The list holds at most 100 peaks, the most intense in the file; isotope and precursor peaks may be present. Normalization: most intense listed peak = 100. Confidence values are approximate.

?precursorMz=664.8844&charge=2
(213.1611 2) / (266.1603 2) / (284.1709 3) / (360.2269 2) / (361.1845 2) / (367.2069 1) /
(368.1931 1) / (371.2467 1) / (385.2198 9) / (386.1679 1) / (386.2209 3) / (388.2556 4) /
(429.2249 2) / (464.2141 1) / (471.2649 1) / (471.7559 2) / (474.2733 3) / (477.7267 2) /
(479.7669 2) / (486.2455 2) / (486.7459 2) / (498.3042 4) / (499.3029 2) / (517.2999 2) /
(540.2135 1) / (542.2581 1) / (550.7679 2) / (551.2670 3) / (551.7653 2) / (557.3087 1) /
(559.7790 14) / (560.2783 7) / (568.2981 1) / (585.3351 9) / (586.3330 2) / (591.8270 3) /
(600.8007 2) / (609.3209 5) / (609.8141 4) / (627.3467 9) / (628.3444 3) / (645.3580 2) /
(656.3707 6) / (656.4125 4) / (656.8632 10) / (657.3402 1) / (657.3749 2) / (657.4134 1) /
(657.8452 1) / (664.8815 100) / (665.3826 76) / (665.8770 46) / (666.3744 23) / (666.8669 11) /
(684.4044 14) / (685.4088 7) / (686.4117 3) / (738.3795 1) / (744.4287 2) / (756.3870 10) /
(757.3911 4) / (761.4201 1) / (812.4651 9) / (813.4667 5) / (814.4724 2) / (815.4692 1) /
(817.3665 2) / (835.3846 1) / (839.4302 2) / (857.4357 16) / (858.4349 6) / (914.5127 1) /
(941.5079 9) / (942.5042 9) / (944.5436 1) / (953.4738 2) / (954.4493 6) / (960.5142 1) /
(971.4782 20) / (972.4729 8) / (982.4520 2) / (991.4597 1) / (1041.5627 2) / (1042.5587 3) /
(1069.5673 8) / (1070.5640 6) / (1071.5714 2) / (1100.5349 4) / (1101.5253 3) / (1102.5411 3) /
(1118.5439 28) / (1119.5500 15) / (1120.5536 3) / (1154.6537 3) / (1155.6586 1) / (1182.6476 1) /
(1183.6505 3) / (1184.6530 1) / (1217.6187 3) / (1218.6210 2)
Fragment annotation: -
Suggested sequence: not identified

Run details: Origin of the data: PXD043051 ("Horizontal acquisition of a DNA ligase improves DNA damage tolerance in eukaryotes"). Sample origin: Adineta vaga. The sample: material: whole animal soluble protein extract. The peptides come from proteins digested with trypsin. What were the spectra measured on? timsTOF Pro.